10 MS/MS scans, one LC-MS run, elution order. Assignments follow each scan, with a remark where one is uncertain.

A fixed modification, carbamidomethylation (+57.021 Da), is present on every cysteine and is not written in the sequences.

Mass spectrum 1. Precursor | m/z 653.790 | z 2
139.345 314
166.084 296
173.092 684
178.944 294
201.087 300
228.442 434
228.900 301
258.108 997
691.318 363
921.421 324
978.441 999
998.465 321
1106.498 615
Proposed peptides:
1. AEGAGTEEEGTQK, probability 0.90
Calculated mass: 1305.5685 Da
Intensity explained: 69%
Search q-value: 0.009
Labelled peaks: 173.092 [a2] | 201.087 [b2] | 258.108 [b3] | 691.318 [y6] | 921.421 [y8] | 978.441 [y9] | 1106.498 [y11]

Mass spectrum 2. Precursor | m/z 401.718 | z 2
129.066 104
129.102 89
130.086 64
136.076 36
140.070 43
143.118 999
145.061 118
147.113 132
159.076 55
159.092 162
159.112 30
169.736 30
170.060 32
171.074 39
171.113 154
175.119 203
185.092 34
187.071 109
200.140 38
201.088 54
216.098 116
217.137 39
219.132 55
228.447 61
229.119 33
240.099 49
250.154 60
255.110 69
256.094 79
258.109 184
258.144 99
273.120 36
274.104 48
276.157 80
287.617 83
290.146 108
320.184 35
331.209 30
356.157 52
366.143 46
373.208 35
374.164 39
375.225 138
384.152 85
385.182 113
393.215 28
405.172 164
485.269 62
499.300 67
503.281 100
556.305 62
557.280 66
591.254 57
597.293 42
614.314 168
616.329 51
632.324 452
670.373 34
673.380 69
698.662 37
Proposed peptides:
1. GLEQVEK, probability 0.95
Calculated mass: 801.4232 Da
Intensity explained: 49%
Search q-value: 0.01
Labelled peaks: 129.102 [y1-H2O] | 130.086 [y1-NH3] | 143.118 [a2] | 147.113 [y1] | 171.113 [b2] | 229.119 [internal-VE] | 240.099 [internal-EQ-H2O] | 258.109 [internal-EQ] | 258.144 [y2-H2O] | 276.157 [y2] | 373.208 [y6 2+] | 375.225 [y3] | 485.269 [y4-H2O] | 503.281 [y4] | 614.314 [y5-H2O] | 632.324 [y5]

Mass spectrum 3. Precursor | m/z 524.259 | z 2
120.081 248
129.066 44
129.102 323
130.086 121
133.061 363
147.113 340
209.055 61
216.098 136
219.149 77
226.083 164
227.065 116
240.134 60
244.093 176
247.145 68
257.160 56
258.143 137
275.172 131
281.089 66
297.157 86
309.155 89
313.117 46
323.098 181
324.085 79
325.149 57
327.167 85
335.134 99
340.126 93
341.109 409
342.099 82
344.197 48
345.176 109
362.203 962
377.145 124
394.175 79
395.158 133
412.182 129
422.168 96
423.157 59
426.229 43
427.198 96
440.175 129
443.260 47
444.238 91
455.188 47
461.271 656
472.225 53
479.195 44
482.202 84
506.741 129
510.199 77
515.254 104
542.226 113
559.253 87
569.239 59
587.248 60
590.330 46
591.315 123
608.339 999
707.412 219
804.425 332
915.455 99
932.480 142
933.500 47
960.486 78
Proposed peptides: not identified

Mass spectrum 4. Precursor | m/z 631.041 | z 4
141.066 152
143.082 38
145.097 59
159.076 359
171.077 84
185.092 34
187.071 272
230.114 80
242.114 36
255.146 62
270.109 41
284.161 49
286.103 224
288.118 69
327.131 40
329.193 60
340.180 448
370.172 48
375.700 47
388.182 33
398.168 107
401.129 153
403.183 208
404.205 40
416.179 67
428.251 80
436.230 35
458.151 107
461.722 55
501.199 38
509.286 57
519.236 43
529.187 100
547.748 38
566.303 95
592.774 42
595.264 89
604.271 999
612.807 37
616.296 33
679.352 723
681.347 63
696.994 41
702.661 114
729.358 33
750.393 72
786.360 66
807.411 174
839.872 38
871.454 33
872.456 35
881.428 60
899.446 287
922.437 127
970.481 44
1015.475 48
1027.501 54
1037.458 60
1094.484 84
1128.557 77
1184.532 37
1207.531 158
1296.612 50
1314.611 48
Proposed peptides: no peptide assigned

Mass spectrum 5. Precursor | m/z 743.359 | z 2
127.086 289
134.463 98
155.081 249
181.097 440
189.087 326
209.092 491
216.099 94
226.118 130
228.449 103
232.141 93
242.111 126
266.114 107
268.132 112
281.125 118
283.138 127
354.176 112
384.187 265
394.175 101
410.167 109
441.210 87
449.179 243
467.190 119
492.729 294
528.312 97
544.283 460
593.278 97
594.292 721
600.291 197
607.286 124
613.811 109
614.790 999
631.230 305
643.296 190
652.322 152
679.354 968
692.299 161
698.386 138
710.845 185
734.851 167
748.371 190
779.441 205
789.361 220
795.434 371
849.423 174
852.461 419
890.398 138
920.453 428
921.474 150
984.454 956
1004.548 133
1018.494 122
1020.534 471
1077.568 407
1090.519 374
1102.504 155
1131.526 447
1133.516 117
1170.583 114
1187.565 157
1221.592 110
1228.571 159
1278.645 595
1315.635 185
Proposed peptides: unassigned

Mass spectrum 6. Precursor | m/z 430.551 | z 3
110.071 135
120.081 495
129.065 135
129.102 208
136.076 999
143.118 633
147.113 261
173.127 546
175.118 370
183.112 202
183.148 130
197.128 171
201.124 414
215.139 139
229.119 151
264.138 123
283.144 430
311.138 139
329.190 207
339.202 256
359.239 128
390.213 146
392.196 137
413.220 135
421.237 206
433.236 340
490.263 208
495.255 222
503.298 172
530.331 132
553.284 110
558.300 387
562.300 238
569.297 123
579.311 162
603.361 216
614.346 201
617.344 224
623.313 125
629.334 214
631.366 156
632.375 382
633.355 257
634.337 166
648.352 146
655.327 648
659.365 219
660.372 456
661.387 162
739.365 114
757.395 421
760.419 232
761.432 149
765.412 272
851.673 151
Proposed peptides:
1. YFNPIGAHASGR, probability 0.80
2. other, probability 0.20
Labelled peaks: 110.071 [immonium H] | 120.081 [immonium F] | 136.076 [immonium Y] | 175.118 [y1] | 264.138 [y5 2+] | 283.144 [a2] | 311.138 [b2] | 339.202 [internal-PIGA] | 390.213 [y4] | 433.236 [y9 2+] | 490.263 [y10 2+] | 655.327 [y7]

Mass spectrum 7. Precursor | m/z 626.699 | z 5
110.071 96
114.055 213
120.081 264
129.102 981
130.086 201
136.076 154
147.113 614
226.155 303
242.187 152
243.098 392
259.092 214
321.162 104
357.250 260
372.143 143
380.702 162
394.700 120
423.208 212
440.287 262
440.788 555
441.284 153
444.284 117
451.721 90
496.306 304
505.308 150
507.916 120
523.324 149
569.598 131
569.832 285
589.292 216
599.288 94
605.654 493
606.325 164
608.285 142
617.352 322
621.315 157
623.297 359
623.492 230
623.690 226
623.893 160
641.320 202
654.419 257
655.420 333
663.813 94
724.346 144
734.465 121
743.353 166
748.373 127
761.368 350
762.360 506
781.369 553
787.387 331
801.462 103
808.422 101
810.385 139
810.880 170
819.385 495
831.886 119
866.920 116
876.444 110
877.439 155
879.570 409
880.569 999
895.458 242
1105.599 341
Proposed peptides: not identified

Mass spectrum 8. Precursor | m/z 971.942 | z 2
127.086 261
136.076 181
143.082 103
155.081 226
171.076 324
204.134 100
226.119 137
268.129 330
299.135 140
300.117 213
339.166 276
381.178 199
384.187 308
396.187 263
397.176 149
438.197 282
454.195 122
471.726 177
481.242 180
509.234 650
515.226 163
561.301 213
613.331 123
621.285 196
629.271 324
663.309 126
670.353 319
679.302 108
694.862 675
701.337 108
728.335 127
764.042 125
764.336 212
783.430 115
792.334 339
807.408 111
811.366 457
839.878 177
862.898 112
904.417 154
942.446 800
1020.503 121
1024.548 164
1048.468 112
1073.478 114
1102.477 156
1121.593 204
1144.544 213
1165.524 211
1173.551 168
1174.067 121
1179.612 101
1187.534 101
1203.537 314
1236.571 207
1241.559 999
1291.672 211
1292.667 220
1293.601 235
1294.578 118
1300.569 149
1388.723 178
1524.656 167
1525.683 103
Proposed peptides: unidentified

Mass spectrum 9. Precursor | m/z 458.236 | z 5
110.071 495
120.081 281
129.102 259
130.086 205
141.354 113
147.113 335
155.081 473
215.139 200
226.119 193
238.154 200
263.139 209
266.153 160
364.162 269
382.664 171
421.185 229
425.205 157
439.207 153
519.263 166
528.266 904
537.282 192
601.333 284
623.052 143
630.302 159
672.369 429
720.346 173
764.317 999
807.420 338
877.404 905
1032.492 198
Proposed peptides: unknown

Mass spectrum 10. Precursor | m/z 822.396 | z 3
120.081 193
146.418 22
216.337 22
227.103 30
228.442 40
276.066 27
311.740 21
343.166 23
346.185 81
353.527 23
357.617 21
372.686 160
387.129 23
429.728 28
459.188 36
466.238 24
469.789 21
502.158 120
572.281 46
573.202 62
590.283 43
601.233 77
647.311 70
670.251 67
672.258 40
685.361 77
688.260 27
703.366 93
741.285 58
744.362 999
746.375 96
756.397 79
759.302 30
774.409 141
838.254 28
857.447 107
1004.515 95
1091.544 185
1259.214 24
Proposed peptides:
1. ETVM(ox)LLAPECDVSFIPSVDGGGR, probability 0.90
Calculated mass: 2464.1614 Da
Intensity explained: 78%
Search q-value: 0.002
Labelled peaks: 120.081 [immonium F] | 227.103 [internal-PE] | 276.066 [internal-CD] | 346.185 [y4] | 372.686 [y8 2+] | 459.188 [b4-H2O] | 502.158 [internal-PECD] | 572.281 [b5-H2O] | 590.283 [b5] | 647.311 [y7] | 685.361 [b6-H2O] | 688.260 [internal-PECDVS] | 703.366 [b6] | 744.362 [y8] | 756.397 [b7-H2O] | 774.409 [b7] | 857.447 [y9] | 1004.515 [y10] | 1091.544 [y11]

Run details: Organism: Rattus norvegicus. Sample conditions: material: decellularized polycaprolactone fiber reinforced biotube. The peptides come from proteins digested with trypsin. Peptides were fragmented with HCD and the spectra were recorded on Orbitrap Fusion.